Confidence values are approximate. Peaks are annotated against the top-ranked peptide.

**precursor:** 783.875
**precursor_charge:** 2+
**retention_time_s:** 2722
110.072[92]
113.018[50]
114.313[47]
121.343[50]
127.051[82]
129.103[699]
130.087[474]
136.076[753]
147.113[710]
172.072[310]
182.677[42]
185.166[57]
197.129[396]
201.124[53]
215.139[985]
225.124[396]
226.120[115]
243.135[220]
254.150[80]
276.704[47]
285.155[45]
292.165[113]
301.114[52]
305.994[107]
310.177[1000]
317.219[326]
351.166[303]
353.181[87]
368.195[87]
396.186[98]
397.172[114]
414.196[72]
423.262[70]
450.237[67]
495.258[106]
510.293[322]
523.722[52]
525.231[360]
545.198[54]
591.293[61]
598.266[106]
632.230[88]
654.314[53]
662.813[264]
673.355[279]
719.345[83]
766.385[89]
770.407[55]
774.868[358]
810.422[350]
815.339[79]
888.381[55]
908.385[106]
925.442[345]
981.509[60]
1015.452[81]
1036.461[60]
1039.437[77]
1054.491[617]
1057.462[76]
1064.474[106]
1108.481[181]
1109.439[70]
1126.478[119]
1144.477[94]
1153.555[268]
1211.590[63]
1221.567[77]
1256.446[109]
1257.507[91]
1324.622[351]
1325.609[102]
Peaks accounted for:
147.113 y1
310.177 y2
423.262 y3
510.293 y4
673.355 y5
810.422 y6
925.442 y7
1054.491 y8
1153.555 y9
1324.622 y11
662.813 y11^2
243.135 b2
414.196 b4
1057.462 b9
129.103 y1-18
130.087 y1-17
292.165 y2-18
225.124 b2-18
396.186 b4-18
397.172 b4-17
495.258 b5-18
1126.478 b10-18
215.139 a2
774.868 precursor-18^2
172.072 internal-GN
201.124 internal-SI
285.155 internal-LGN
545.198 internal-EDHY
110.072 immonium H
136.076 immonium Y
Shortlist:
1. ELGNVEDHYSIYK (prob. 99%)
Chemical formula: C70H103N17O24; Intensity explained: 69%; Cleavages seen: 10 of 12; Protein: M18 family aminopeptidase (CD630_03290, Q18D72); Organism: Clostridioides difficile; Neutral mass: 1565.735 Da; Residues the ladder does not order: E1-L2, G3-N4

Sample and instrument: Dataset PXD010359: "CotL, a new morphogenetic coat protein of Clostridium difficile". The biological material was derived from Clostridioides difficile 630. The sample: strain: 630; material: spores; extract: total spore proteins, urea 8 M. Proteolytic enzyme: trypsin. For these measurements the instrument was Q Exactive HF and fragmentation was done by HCD.